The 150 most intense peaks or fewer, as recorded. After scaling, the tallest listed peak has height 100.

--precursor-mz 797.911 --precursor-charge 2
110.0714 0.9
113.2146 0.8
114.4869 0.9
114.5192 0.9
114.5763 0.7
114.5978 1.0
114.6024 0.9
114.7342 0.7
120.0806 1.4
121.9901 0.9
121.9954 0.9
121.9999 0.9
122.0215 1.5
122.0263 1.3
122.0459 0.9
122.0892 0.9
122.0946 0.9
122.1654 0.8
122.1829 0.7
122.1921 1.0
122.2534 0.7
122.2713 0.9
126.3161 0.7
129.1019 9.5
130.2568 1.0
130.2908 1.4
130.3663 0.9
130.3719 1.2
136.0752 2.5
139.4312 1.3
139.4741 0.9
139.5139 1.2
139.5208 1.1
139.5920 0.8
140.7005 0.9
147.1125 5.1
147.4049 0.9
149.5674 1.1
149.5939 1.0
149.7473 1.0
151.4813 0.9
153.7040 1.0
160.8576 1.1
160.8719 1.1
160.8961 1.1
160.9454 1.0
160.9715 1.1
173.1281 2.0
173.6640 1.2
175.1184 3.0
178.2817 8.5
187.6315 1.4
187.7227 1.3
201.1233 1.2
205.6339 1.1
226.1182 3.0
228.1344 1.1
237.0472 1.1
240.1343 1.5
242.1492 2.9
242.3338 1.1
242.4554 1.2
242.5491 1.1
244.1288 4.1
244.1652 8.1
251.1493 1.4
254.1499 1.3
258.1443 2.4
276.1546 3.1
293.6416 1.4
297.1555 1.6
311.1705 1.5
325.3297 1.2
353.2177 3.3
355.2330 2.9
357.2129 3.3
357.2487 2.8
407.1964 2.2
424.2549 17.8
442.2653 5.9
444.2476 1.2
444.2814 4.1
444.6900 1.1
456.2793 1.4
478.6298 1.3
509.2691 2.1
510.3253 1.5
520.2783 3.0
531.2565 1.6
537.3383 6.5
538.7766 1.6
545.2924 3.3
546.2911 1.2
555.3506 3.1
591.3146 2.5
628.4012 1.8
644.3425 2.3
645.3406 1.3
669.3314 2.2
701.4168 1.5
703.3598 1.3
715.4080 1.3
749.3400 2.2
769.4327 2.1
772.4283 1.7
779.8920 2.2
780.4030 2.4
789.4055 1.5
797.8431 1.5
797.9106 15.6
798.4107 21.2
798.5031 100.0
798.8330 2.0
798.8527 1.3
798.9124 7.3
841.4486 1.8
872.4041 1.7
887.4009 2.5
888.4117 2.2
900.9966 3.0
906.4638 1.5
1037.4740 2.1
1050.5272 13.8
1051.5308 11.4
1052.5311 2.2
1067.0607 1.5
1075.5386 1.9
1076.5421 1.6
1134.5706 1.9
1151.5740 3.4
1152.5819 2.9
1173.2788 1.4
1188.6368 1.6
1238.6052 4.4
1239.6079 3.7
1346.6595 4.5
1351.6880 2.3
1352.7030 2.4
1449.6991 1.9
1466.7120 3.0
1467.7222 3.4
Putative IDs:
  KDLSTPAQYALMEK (high, 99%)
Mods: none
Calculated monoisotopic mass: 1593.8072 Da
Cleavages seen: 10 of 13
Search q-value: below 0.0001
Source protein: Ras-related protein Rab-34 (RAB34, Q9BZG1)
Interpreted peaks:
798.41 → precursor++ isotope
797.91 → precursor++
1050.53 → y9
1051.53 → y9 isotope
129.10 → y1-H2O
147.11 → y1
1238.61 → y11
244.13 → b2
1239.61 → y11 isotope
1467.72 → y13 isotope
1151.57 → y10
545.29 → b5
357.21 → b3
276.15 → y2
1466.71 → y13
226.12 → b2-H2O
520.28 → y4
1152.58 → y10 isotope
136.08 → immonium Y
591.31 → y5
258.14 → y2-H2O
1352.70 → y12 isotope
1351.69 → y12
644.34 → internal PAQYAL
407.20 → y3
1052.53 → y9 2nd isotope
1075.54 → b10
1449.70 → y13-NH3
531.26 → internal PAQYA
1076.54 → b10 isotope
297.16 → internal PAQ
645.34 → internal PAQYAL isotope
444.25 → b4
546.29 → b5 isotope

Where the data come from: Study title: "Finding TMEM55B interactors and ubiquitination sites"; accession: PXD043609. The specimen is from Homo sapiens. The sample: strain: U2OS; material: cells; genotype: overexpression of TMEM55B-GFP; extract: GFP immunoprecipitation, gel bands. Peptides were generated by digestion with trypsin. Precursors were fragmented using HCD; instrument: Orbitrap Fusion Lumos.